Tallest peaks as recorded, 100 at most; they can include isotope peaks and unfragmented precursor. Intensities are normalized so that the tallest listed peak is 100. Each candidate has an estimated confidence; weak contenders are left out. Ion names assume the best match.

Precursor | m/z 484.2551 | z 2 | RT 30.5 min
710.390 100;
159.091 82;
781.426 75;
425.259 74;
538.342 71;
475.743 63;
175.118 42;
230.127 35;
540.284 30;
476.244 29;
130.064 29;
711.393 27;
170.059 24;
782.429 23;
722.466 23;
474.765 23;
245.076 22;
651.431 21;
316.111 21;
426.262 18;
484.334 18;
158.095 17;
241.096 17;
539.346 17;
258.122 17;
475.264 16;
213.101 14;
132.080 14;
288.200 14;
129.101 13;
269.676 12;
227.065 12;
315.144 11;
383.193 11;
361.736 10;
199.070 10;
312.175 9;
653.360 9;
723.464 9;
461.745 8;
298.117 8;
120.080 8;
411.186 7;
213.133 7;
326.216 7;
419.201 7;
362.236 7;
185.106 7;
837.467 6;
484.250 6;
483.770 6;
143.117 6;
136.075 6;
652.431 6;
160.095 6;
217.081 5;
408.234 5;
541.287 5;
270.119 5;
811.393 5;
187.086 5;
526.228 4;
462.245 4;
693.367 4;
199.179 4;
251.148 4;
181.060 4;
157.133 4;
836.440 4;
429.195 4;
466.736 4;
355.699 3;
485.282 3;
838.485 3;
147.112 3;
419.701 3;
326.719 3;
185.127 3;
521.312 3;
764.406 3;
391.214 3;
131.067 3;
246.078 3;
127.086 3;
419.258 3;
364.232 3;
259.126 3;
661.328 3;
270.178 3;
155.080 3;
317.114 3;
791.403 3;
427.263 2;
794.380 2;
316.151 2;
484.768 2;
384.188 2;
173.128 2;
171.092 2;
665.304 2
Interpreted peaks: y1+ +R at 175.118 | y2+ +H at 312.175 | y3+ +I at 425.259 | y4+ +D at 540.284 | y6+ +GI at 710.390 | y6++ at 355.699 | y7+ +A at 781.426 | y7++ at 391.214 | b2+ +WA at 258.122 | b3+ +G at 315.144 | y3-NH3+ at 408.234 | y6-NH3+ at 693.367 | y7-NH3+ at 764.406 | a2+ at 230.127 | parent-NH3++ at 475.743 | IH internal at 251.148 | imm W at 159.091 | imm W isotope at 160.095 | b2+ isotope at 259.126 | y3+ isotope at 426.262 | y3+ 2nd isotope at 427.263 | parent-NH3++ isotope at 476.244 | y4+ isotope at 541.287 | y6+ isotope at 711.393 | y7+ isotope at 782.429
Hits:
1) WAGIDIHR: 0.90
Mods: none
Molecular formula: C44H66N14O11
Monoisotopic mass: 966.5035 Da
Precursor mass error: -8.2 ppm
Explained intensity: 50%
Bond coverage: 7 of 7
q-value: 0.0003
Protein: T-complex protein 1 subunit eta (cct-7, Q9TZS5)
Residues the ladder does not order: none

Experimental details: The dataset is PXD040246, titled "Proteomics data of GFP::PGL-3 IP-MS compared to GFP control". Sample organism: Caenorhabditis elegans. The sample: material: embryos; treatment: heat stress (26 °C); extract: GFP-Trap immunoprecipitation. The protease here was trypsin. Which instrument and fragmentation? Orbitrap Exploris 480 and HCD.